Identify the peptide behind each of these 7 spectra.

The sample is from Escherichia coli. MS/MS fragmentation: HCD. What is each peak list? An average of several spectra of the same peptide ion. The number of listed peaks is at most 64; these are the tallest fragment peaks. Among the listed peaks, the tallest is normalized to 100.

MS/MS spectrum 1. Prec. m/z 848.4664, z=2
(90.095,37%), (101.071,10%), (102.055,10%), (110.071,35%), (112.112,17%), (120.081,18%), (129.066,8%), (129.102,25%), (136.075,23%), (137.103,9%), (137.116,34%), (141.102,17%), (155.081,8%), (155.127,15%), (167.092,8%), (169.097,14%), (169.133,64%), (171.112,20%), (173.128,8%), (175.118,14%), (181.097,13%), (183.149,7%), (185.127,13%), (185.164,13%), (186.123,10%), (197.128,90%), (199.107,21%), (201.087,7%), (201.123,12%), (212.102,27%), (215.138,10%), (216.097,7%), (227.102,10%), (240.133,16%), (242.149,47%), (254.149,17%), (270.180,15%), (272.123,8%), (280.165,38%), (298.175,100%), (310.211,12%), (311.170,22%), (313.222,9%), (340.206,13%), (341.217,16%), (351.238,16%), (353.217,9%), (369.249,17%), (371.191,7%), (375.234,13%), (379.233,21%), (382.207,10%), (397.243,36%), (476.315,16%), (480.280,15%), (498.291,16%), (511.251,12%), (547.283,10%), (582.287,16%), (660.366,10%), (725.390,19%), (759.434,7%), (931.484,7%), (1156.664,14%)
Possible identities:
1. GALVILESTSPVGSTEK[+8.0142]: strong
Calculated monoisotopic mass: 1694.9182 Da | Protein match: UDP-N-acetyl-D-mannosamine dehydrogenase (wecC, P27829) | Location: 112-128
Fragment matches:
(90.095,37%) [unassigned], (101.071,10%) [a_2], (102.055,10%) [immonium E], (110.071,35%) [unassigned], (112.112,17%) [unassigned], (120.081,18%) [unassigned], (129.066,8%) [b_2], (129.102,25%) [unassigned], (136.075,23%) [unassigned], (137.103,9%) [unassigned], (137.116,34%) [y_1-18], (141.102,17%) [unassigned], (155.081,8%) [unassigned], (155.127,15%) [y_1], (167.092,8%) [unassigned], (169.097,14%) [unassigned], (169.133,64%) [unassigned], (171.112,20%) [unassigned], (173.128,8%) [unassigned], (175.118,14%) [unassigned], (181.097,13%) [unassigned], (183.149,7%) [unassigned], (185.127,13%) [unassigned], (185.164,13%) [unassigned], (186.123,10%) [unassigned], (197.128,90%) [unassigned], (199.107,21%) [unassigned], (201.087,7%) [unassigned], (201.123,12%) [unassigned], (212.102,27%) [unassigned], (215.138,10%) [unassigned], (216.097,7%) [unassigned], (227.102,10%) [unassigned], (240.133,16%) [unassigned], (242.149,47%) [b_3], (254.149,17%) [unassigned], (270.180,15%) [unassigned], (272.123,8%) [unassigned], (280.165,38%) [unassigned], (298.175,100%) [unassigned], (310.211,12%) [unassigned], (311.170,22%) [unassigned], (313.222,9%) [a_4], (340.206,13%) [unassigned], (341.217,16%) [b_4], (351.238,16%) [unassigned], (353.217,9%) [unassigned], (369.249,17%) [unassigned], (371.191,7%) [unassigned], (375.234,13%) [unassigned], (379.233,21%) [unassigned], (382.207,10%) [unassigned], (397.243,36%) [unassigned], (476.315,16%) [unassigned], (480.280,15%) [unassigned], (498.291,16%) [unassigned], (511.251,12%) [unassigned], (547.283,10%) [unassigned], (582.287,16%) [unassigned], (660.366,10%) [unassigned], (725.390,19%) [y_7], (759.434,7%) [unassigned], (931.484,7%) [unassigned], (1156.664,14%) [unassigned]

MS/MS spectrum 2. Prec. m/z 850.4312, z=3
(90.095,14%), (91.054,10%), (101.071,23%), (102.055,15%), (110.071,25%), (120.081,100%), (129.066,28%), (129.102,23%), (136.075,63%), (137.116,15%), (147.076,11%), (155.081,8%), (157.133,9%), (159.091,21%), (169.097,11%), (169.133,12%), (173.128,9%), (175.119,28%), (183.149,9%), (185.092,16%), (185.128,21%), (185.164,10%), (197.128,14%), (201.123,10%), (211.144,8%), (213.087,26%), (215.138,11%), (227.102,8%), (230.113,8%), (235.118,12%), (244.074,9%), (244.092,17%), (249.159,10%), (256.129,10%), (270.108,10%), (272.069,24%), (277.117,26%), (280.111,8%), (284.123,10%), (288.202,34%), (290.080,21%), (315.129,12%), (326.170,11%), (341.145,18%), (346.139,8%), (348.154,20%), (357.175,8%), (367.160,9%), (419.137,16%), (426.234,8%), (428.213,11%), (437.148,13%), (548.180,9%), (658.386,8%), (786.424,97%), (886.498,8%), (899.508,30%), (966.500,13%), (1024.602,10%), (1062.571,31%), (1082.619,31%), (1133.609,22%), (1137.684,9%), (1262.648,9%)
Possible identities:
1. MEKHILRECFEAYLPASVAWR: strong
Calculated monoisotopic mass: 2548.2719 Da | Protein match: Asparagine synthetase B [glutamine-hydrolyzing] (asnB, P22106) | Location: 428-448
Fragment matches:
(90.095,14%) [unassigned], (91.054,10%) [unassigned], (101.071,23%) [unassigned], (102.055,15%) [immonium E], (110.071,25%) [immonium H], (120.081,100%) [immonium F], (129.066,28%) [unassigned], (129.102,23%) [unassigned], (136.075,63%) [immonium Y], (137.116,15%) [unassigned], (147.076,11%) [unassigned], (155.081,8%) [unassigned], (157.133,9%) [unassigned], (159.091,21%) [immonium W], (169.097,11%) [unassigned], (169.133,12%) [unassigned], (173.128,9%) [unassigned], (175.119,28%) [y_1], (183.149,9%) [unassigned], (185.092,16%) [unassigned], (185.128,21%) [unassigned], (185.164,10%) [unassigned], (197.128,14%) [unassigned], (201.123,10%) [unassigned], (211.144,8%) [unassigned], (213.087,26%) [unassigned], (215.138,11%) [unassigned], (227.102,8%) [unassigned], (230.113,8%) [unassigned], (235.118,12%) [unassigned], (244.074,9%) [unassigned], (244.092,17%) [unassigned], (249.159,10%) [unassigned], (256.129,10%) [PAS internal], (270.108,10%) [unassigned], (272.069,24%) [unassigned], (277.117,26%) [unassigned], (280.111,8%) [unassigned], (284.123,10%) [unassigned], (288.202,34%) [unassigned], (290.080,21%) [unassigned], (315.129,12%) [unassigned], (326.170,11%) [unassigned], (341.145,18%) [unassigned], (346.139,8%) [unassigned], (348.154,20%) [FEA internal], (357.175,8%) [unassigned], (367.160,9%) [unassigned], (419.137,16%) [unassigned], (426.234,8%) [PASVA internal], (428.213,11%) [unassigned], (437.148,13%) [unassigned], (548.180,9%) [unassigned], (658.386,8%) [unassigned], (786.424,97%) [y_7], (886.498,8%) [unassigned], (899.508,30%) [y_8], (966.500,13%) [unassigned], (1024.602,10%) [unassigned], (1062.571,31%) [y_9], (1082.619,31%) [unassigned], (1133.609,22%) [y_10], (1137.684,9%) [unassigned], (1262.648,9%) [y_11]

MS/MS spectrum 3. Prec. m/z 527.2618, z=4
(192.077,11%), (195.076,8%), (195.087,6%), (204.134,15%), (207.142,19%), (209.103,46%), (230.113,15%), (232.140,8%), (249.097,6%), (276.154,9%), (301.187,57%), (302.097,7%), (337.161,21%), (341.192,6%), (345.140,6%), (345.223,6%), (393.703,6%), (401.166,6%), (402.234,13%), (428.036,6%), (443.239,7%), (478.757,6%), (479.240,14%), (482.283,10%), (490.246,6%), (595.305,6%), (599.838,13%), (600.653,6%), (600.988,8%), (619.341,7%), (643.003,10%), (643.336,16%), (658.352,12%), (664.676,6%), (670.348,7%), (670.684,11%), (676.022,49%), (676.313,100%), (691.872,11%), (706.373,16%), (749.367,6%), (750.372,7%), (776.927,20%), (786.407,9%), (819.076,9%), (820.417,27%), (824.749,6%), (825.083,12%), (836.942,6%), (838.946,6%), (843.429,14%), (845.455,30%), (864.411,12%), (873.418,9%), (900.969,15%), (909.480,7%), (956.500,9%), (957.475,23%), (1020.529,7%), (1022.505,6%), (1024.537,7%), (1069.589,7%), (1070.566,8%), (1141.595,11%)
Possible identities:
1. AHQH[+79.9663]GIAAVALHNSHHIGR: very strong
Calculated monoisotopic mass: 2105.0181 Da | Protein match: Hydroxycarboxylate dehydrogenase B (hcxB, P30178) | Location: 105-123
Fragment matches:
(192.077,11%) [unassigned], (195.076,8%) [unassigned], (195.087,6%) [unassigned], (204.134,15%) [unassigned], (207.142,19%) [unassigned], (209.103,46%) [b_2], (230.113,15%) [unassigned], (232.140,8%) [y_2], (249.097,6%) [unassigned], (276.154,9%) [unassigned], (301.187,57%) [unassigned], (302.097,7%) [unassigned], (337.161,21%) [b_3], (341.192,6%) [unassigned], (345.140,6%) [unassigned], (345.223,6%) [y_3], (393.703,6%) [unassigned], (401.166,6%) [unassigned], (402.234,13%) [unassigned], (428.036,6%) [unassigned], (443.239,7%) [unassigned], (478.757,6%) [unassigned], (479.240,14%) [y_8^2], (482.283,10%) [y_4], (490.246,6%) [unassigned], (595.305,6%) [unassigned], (599.838,13%) [unassigned], (600.653,6%) [unassigned], (600.988,8%) [unassigned], (619.341,7%) [y_5], (643.003,10%) [unassigned], (643.336,16%) [unassigned], (658.352,12%) [unassigned], (664.676,6%) [unassigned], (670.348,7%) [unassigned], (670.684,11%) [unassigned], (676.022,49%) [unassigned], (676.313,100%) [unassigned], (691.872,11%) [y_13^2], (706.373,16%) [y_6], (749.367,6%) [unassigned], (750.372,7%) [unassigned], (776.927,20%) [y_15^2], (786.407,9%) [unassigned], (819.076,9%) [unassigned], (820.417,27%) [y_7], (824.749,6%) [unassigned], (825.083,12%) [unassigned], (836.942,6%) [unassigned], (838.946,6%) [unassigned], (843.429,14%) [unassigned], (845.455,30%) [unassigned], (864.411,12%) [unassigned], (873.418,9%) [unassigned], (900.969,15%) [unassigned], (909.480,7%) [unassigned], (956.500,9%) [unassigned], (957.475,23%) [y_8], (1020.529,7%) [unassigned], (1022.505,6%) [unassigned], (1024.537,7%) [unassigned], (1069.589,7%) [unassigned], (1070.566,8%) [y_9], (1141.595,11%) [y_10]

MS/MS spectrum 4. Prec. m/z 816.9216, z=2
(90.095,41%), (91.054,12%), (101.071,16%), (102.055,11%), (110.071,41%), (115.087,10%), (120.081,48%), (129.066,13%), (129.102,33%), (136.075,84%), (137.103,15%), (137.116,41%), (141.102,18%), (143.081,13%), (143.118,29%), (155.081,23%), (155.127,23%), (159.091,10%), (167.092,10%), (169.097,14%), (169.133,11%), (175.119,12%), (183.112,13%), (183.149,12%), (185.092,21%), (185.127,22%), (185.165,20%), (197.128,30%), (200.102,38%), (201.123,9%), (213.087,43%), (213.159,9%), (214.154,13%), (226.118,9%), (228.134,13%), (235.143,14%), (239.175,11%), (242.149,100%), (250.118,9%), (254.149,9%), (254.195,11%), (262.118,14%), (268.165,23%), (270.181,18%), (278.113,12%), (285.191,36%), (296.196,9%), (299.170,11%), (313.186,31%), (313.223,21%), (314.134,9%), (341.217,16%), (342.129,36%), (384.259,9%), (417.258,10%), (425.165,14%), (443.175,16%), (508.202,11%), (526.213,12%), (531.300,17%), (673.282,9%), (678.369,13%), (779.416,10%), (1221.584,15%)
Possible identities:
1. AGLVAPDETTFNYVK[+8.0142]: very strong
Calculated monoisotopic mass: 1631.8286 Da | Protein match: 3-isopropylmalate dehydratase large subunit (leuC, P0A6A6) | Location: 230-244
Fragment matches:
(90.095,41%) [unassigned], (91.054,12%) [unassigned], (101.071,16%) [a_2], (102.055,11%) [immonium E], (110.071,41%) [unassigned], (115.087,10%) [unassigned], (120.081,48%) [immonium F], (129.066,13%) [b_2], (129.102,33%) [unassigned], (136.075,84%) [immonium Y], (137.103,15%) [unassigned], (137.116,41%) [y_1-18], (141.102,18%) [unassigned], (143.081,13%) [unassigned], (143.118,29%) [unassigned], (155.081,23%) [unassigned], (155.127,23%) [y_1], (159.091,10%) [unassigned], (167.092,10%) [unassigned], (169.097,14%) [unassigned], (169.133,11%) [unassigned], (175.119,12%) [unassigned], (183.112,13%) [unassigned], (183.149,12%) [unassigned], (185.092,21%) [unassigned], (185.127,22%) [unassigned], (185.165,20%) [unassigned], (197.128,30%) [unassigned], (200.102,38%) [unassigned], (201.123,9%) [unassigned], (213.087,43%) [unassigned], (213.159,9%) [unassigned], (214.154,13%) [a_3], (226.118,9%) [unassigned], (228.134,13%) [unassigned], (235.143,14%) [unassigned], (239.175,11%) [unassigned], (242.149,100%) [b_3], (250.118,9%) [unassigned], (254.149,9%) [unassigned], (254.195,11%) [y_2], (262.118,14%) [unassigned], (268.165,23%) [VAP internal], (270.181,18%) [GLV internal], (278.113,12%) [unassigned], (285.191,36%) [unassigned], (296.196,9%) [unassigned], (299.170,11%) [unassigned], (313.186,31%) [unassigned], (313.223,21%) [a_4], (314.134,9%) [unassigned], (341.217,16%) [b_4], (342.129,36%) [PDE internal], (384.259,9%) [unassigned], (417.258,10%) [y_3], (425.165,14%) [unassigned], (443.175,16%) [PDET internal], (508.202,11%) [unassigned], (526.213,12%) [unassigned], (531.300,17%) [y_4], (673.282,9%) [unassigned], (678.369,13%) [y_5], (779.416,10%) [y_6], (1221.584,15%) [y_10]

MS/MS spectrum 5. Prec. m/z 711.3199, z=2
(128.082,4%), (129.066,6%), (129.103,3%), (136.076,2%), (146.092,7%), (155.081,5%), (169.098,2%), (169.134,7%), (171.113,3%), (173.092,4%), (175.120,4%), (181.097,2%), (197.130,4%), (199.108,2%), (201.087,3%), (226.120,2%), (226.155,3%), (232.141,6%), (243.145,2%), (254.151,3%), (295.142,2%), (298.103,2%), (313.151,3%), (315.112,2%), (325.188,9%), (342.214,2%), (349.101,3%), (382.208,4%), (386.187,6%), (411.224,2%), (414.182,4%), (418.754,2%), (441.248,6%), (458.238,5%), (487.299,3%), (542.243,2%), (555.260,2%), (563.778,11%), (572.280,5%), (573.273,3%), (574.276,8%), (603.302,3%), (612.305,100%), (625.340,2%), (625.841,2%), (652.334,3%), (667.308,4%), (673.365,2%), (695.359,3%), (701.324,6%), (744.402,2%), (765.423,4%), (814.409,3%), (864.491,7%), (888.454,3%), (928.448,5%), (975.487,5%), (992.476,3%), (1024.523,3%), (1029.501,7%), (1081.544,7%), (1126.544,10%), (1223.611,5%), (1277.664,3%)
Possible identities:
1. EADMSGSAADIAQR: strong
Calculated monoisotopic mass: 1420.6253 Da
Fragment matches:
(128.082,4%) [unassigned], (129.066,6%) [unassigned], (129.103,3%) [unassigned], (136.076,2%) [unassigned], (146.092,7%) [unassigned], (155.081,5%) [unassigned], (169.098,2%) [unassigned], (169.134,7%) [unassigned], (171.113,3%) [unassigned], (173.092,4%) [a_2], (175.120,4%) [y_1], (181.097,2%) [unassigned], (197.130,4%) [unassigned], (199.108,2%) [unassigned], (201.087,3%) [b_2], (226.120,2%) [unassigned], (226.155,3%) [unassigned], (232.141,6%) [unassigned], (243.145,2%) [unassigned], (254.151,3%) [unassigned], (295.142,2%) [unassigned], (298.103,2%) [b_3-18], (313.151,3%) [unassigned], (315.112,2%) [unassigned], (325.188,9%) [unassigned], (342.214,2%) [unassigned], (349.101,3%) [unassigned], (382.208,4%) [unassigned], (386.187,6%) [unassigned], (411.224,2%) [unassigned], (414.182,4%) [unassigned], (418.754,2%) [unassigned], (441.248,6%) [unassigned], (458.238,5%) [unassigned], (487.299,3%) [y_4], (542.243,2%) [unassigned], (555.260,2%) [unassigned], (563.778,11%) [unassigned], (572.280,5%) [unassigned], (573.273,3%) [unassigned], (574.276,8%) [unassigned], (603.302,3%) [unassigned], (612.305,100%) [unassigned], (625.340,2%) [unassigned], (625.841,2%) [unassigned], (652.334,3%) [unassigned], (667.308,4%) [unassigned], (673.365,2%) [y_6], (695.359,3%) [unassigned], (701.324,6%) [unassigned], (744.402,2%) [y_7], (765.423,4%) [unassigned], (814.409,3%) [y_8-17], (864.491,7%) [unassigned], (888.454,3%) [y_9], (928.448,5%) [unassigned], (975.487,5%) [y_10], (992.476,3%) [unassigned], (1024.523,3%) [unassigned], (1029.501,7%) [unassigned], (1081.544,7%) [unassigned], (1126.544,10%) [unassigned], (1223.611,5%) [unassigned], (1277.664,3%) [unassigned]

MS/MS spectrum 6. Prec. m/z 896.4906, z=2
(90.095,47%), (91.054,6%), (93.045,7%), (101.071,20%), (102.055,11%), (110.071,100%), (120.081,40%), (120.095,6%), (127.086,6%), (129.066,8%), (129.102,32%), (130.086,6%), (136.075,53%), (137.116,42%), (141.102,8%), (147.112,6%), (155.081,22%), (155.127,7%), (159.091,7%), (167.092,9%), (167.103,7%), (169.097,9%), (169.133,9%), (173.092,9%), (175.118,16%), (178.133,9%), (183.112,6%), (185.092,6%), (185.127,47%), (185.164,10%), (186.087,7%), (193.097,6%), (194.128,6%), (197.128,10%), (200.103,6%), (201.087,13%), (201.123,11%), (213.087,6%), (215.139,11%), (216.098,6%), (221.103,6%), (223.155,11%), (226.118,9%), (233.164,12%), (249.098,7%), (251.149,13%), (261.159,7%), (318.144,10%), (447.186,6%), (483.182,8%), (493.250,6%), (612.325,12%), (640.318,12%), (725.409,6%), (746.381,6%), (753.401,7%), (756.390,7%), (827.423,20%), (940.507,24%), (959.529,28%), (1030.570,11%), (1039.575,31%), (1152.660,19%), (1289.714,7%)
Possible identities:
1. LFGGQHLVIAQQSLDR[+10.0083]: very strong
Calculated monoisotopic mass: 1790.9667 Da | Protein match: Probable ketoamine kinase YniA (yniA, P77739) | Location: 267-282
Fragment matches:
(90.095,47%) [unassigned], (91.054,6%) [unassigned], (93.045,7%) [unassigned], (101.071,20%) [immonium Q], (102.055,11%) [unassigned], (110.071,100%) [immonium H], (120.081,40%) [immonium F], (120.095,6%) [unassigned], (127.086,6%) [unassigned], (129.066,8%) [unassigned], (129.102,32%) [unassigned], (130.086,6%) [unassigned], (136.075,53%) [unassigned], (137.116,42%) [unassigned], (141.102,8%) [unassigned], (147.112,6%) [unassigned], (155.081,22%) [unassigned], (155.127,7%) [unassigned], (159.091,7%) [unassigned], (167.092,9%) [unassigned], (167.103,7%) [unassigned], (169.097,9%) [unassigned], (169.133,9%) [unassigned], (173.092,9%) [unassigned], (175.118,16%) [unassigned], (178.133,9%) [unassigned], (183.112,6%) [unassigned], (185.092,6%) [unassigned], (185.127,47%) [y_1], (185.164,10%) [unassigned], (186.087,7%) [unassigned], (193.097,6%) [unassigned], (194.128,6%) [unassigned], (197.128,10%) [unassigned], (200.103,6%) [unassigned], (201.087,13%) [unassigned], (201.123,11%) [unassigned], (213.087,6%) [unassigned], (215.139,11%) [unassigned], (216.098,6%) [unassigned], (221.103,6%) [unassigned], (223.155,11%) [unassigned], (226.118,9%) [unassigned], (233.164,12%) [a_2], (249.098,7%) [unassigned], (251.149,13%) [unassigned], (261.159,7%) [b_2], (318.144,10%) [unassigned], (447.186,6%) [unassigned], (483.182,8%) [unassigned], (493.250,6%) [unassigned], (612.325,12%) [a_6], (640.318,12%) [b_6], (725.409,6%) [a_7], (746.381,6%) [unassigned], (753.401,7%) [b_7], (756.390,7%) [y_6], (827.423,20%) [y_7], (940.507,24%) [y_8], (959.529,28%) [unassigned], (1030.570,11%) [unassigned], (1039.575,31%) [y_9], (1152.660,19%) [y_10], (1289.714,7%) [y_11]

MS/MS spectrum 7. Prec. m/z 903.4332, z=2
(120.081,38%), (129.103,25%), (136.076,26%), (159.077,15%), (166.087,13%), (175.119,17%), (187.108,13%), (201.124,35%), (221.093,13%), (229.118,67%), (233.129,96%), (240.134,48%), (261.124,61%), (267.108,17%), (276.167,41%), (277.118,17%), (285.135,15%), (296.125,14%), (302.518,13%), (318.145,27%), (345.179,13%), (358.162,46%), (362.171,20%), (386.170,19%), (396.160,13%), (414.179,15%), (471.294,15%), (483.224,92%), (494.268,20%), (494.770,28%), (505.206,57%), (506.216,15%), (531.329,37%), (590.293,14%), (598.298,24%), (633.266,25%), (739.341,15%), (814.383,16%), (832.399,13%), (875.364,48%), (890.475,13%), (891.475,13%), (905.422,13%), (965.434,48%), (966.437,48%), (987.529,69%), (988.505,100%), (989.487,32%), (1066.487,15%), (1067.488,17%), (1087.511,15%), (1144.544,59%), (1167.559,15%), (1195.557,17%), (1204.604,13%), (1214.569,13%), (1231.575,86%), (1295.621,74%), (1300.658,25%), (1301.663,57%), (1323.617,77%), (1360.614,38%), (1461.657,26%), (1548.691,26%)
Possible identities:
1. VEEF[+0.9840]PSEPPFDGVISR: strong
Calculated monoisotopic mass: 1804.8519 Da | Protein match: Ribosomal RNA small subunit methyltransferase G (rsmG, P0A6U5) | Location: 124-139
Fragment matches:
(120.081,38%) [immonium F], (129.103,25%) [unassigned], (136.076,26%) [unassigned], (159.077,15%) [unassigned], (166.087,13%) [unassigned], (175.119,17%) [y_1], (187.108,13%) [unassigned], (201.124,35%) [a_2], (221.093,13%) [unassigned], (229.118,67%) [b_2], (233.129,96%) [unassigned], (240.134,48%) [unassigned], (261.124,61%) [unassigned], (267.108,17%) [unassigned], (276.167,41%) [unassigned], (277.118,17%) [unassigned], (285.135,15%) [unassigned], (296.125,14%) [unassigned], (302.518,13%) [unassigned], (318.145,27%) [unassigned], (345.179,13%) [unassigned], (358.162,46%) [b_3], (362.171,20%) [unassigned], (386.170,19%) [unassigned], (396.160,13%) [unassigned], (414.179,15%) [unassigned], (471.294,15%) [unassigned], (483.224,92%) [unassigned], (494.268,20%) [y_9^2], (494.770,28%) [unassigned], (505.206,57%) [unassigned], (506.216,15%) [b_4], (531.329,37%) [y_5], (590.293,14%) [unassigned], (598.298,24%) [unassigned], (633.266,25%) [unassigned], (739.341,15%) [unassigned], (814.383,16%) [unassigned], (832.399,13%) [unassigned], (875.364,48%) [unassigned], (890.475,13%) [y_8], (891.475,13%) [y_8 13C], (905.422,13%) [unassigned], (965.434,48%) [unassigned], (966.437,48%) [unassigned], (987.529,69%) [y_9], (988.505,100%) [unassigned], (989.487,32%) [unassigned], (1066.487,15%) [unassigned], (1067.488,17%) [unassigned], (1087.511,15%) [unassigned], (1144.544,59%) [unassigned], (1167.559,15%) [unassigned], (1195.557,17%) [unassigned], (1204.604,13%) [unassigned], (1214.569,13%) [unassigned], (1231.575,86%) [unassigned], (1295.621,74%) [unassigned], (1300.658,25%) [y_12], (1301.663,57%) [unassigned], (1323.617,77%) [unassigned], (1360.614,38%) [unassigned], (1461.657,26%) [unassigned], (1548.691,26%) [unassigned]